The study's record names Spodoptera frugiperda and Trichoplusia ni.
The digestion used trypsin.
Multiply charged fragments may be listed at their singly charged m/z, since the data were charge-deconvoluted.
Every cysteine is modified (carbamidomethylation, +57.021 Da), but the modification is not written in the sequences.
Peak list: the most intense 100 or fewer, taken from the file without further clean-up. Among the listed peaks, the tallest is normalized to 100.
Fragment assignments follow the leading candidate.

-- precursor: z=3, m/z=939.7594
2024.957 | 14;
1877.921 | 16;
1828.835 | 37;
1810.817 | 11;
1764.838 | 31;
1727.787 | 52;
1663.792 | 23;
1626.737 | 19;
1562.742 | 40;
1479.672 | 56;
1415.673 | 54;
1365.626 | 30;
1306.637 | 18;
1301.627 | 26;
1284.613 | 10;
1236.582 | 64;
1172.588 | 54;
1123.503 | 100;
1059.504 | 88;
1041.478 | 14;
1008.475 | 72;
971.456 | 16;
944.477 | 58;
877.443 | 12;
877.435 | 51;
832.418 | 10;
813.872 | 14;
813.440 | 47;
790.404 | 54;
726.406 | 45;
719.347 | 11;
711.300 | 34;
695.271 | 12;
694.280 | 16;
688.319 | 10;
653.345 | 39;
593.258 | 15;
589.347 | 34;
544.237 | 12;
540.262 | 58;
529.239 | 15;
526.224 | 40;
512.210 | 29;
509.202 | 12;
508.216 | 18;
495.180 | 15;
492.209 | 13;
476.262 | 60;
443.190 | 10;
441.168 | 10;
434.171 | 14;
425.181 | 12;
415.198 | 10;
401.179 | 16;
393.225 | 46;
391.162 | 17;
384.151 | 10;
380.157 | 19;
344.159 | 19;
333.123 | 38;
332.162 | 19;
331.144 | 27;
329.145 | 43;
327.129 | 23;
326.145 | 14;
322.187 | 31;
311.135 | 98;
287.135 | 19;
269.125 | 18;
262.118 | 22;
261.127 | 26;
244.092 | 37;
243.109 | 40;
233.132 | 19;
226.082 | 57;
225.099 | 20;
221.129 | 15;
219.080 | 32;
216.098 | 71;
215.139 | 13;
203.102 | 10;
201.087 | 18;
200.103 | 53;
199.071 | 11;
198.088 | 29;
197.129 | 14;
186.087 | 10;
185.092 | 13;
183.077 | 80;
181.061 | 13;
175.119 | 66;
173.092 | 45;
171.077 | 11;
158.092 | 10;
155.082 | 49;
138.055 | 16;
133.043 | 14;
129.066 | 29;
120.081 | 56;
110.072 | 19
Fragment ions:
175.119 → y1 +R
322.187 → y2 +F
393.225 → y3 +A
540.262 → y4 +M[Oxidation]
653.345 → y5 +I
790.404 → y6 +H
877.435 → y7 +S
1008.475 → y8 +M
1123.503 → y9 +D
1236.582 → y10 +I
1365.626 → y11 +E
1479.672 → y12 +N
1626.737 → y13 +F
813.872 → y13++
1727.787 → y14 +T
1828.835 → y15 +T
971.456 → y16++ +L
201.087 → b2 +EA
329.145 → b3 +Q
443.190 → b4 +N
544.237 → b5 +T
158.092 → y1-NH3
476.262 → y4-CH4SO
262.118 → y4-NH3++
589.347 → y5-CH4SO
726.406 → y6-CH4SO
813.440 → y7-CH4SO
944.477 → y8-CH4SO
1059.504 → y9-CH4SO
1172.588 → y10-CH4SO
1301.627 → y11-CH4SO
1415.673 → y12-CH4SO
1562.742 → y13-CH4SO
1663.792 → y14-CH4SO
1764.838 → y15-CH4SO
1810.817 → y15-H2O
1877.921 → y16-CH4SO
2024.957 → y17-CH4SO
183.077 → b2-H2O
311.135 → b3-H2O
425.181 → b4-H2O
526.224 → b5-H2O
711.300 → b7-H2O
173.092 → a2
185.092 → int TT-H2O
186.087 → int NA
197.129 → int LT-H2O
198.088 → int NT-H2O
200.103 → int AQ
203.102 → int TT
215.139 → int LT
216.098 → int NT
219.080 → int AM[Oxidation]
225.099 → int SH
226.082 → int NE-H2O
233.132 → int M[Oxidation]L-CO
243.109 → int QN
244.092 → int NE
261.127 → int M[Oxidation]L
269.125 → int TNA-H2O
287.135 → int TNA
326.145 → int QNT-H2O
332.162 → int AM[Oxidation]L
333.123 → int NAM[Oxidation]
344.159 → int QNT
391.162 → int FNE
401.179 → int NTNA
434.171 → int TNAM[Oxidation]
492.209 → int TFNE
110.072 → imm H
120.081 → imm F
Peptide: EAQNTNAM[Oxidation]LTTFNEIDMSHIM[Oxidation]AFR
How sure: 0.99
Elemental formula: C118H185N33O41S3
Cleavages seen: 20 of 23
Observed mass: 2816.256 Da